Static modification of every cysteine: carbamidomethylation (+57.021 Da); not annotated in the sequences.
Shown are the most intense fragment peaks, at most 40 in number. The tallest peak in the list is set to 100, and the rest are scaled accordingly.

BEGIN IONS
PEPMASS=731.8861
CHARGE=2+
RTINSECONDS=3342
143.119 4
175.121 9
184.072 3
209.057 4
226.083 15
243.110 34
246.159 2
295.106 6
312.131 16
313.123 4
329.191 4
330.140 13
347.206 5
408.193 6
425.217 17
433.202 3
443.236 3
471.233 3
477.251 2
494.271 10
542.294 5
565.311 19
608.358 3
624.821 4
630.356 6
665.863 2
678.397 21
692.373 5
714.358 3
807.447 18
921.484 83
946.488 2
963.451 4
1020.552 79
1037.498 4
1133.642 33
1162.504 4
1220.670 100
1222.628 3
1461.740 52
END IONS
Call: NQSLVNELAFTAR, near certain
Precursor error: +0.0 ppm
Measured neutral mass: 1461.758 Da
Peptide ends: one end was not made by the enzyme
Residues the ladder does not order: N1-Q2
Peak assignments: 175.121: y1 +R; 246.159: y2 +A; 347.206: y3 +T; 494.271: y4 +F; 565.311: y5 +A; 678.397: y6 +L; 807.447: y7 +E; 921.484: y8 +N; 1020.552: y9 +V; 1133.642: y10 +L; 1220.670: y11 +S; 243.110: b2 +NQ; 330.140: b3 +S; 443.236: b4 +L; 542.294: b5 +V; 329.191: y3-H2O; 477.251: y4-NH3; 665.863: y12-H2O²⁺; 226.083: b2-NH3; 312.131: b3-H2O; 425.217: b4-H2O

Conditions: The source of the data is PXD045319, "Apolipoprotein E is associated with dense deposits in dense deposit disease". Sample: Homo sapiens. Sample details: material: laser-microdissected glomeruli (FFPE kidney biopsy); clinical group: dense deposit disease. For digestion, trypsin was used.